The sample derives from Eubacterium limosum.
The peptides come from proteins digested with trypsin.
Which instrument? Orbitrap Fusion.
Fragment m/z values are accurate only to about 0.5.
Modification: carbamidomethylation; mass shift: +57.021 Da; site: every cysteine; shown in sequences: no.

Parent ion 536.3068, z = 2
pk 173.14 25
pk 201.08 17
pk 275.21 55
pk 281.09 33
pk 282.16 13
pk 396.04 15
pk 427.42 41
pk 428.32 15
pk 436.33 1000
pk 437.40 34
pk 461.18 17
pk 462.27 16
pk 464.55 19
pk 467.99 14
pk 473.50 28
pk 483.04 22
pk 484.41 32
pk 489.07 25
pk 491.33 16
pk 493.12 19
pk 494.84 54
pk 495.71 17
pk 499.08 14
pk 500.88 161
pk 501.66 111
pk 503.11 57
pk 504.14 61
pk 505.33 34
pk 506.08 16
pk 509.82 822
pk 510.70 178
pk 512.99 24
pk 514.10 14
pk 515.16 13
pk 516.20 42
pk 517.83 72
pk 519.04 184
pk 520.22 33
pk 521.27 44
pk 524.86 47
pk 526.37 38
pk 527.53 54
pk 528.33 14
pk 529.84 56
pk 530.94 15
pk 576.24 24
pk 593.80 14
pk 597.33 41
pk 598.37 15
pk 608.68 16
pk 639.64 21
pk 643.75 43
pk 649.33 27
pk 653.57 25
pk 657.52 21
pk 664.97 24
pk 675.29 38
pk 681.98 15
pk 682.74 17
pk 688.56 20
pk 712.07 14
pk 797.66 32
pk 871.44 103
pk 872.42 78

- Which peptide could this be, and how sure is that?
  SLPVVDADKK (99%)

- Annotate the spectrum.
  436.33,y8++
871.44,y8
275.21,y2
675.29,y6
173.14,a2
576.24,y5